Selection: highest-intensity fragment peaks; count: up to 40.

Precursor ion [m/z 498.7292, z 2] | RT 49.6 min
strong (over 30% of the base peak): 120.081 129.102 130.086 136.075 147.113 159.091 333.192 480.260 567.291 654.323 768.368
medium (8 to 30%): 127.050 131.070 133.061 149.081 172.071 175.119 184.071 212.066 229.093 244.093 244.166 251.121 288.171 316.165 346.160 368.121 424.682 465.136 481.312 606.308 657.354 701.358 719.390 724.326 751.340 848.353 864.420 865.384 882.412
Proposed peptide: GGNNSSFWK, 99%
Modifications: none; Calculated monoisotopic mass: 995.4461 Da; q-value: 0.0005; Observed mass: 995.444 Da; Stretches of unproven order: none
Assigned peaks:
mz,ion
120.08,imm. F
129.10,y1-18
130.09,y1-17
147.11,y1
159.09,imm. W
172.07,internal GN
212.07,b3-17
229.09,b3
316.17,y2-17
333.19,y2
480.26,y3
567.29,y4
654.32,y5
751.34,y6-17
768.37,y6
865.38,y7-17
882.41,y7

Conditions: Taxonomy: Marchantia polymorpha. The protease used was trypsin. Fragmentation was carried out by HCD, with Orbitrap Exploris 480 as the instrument.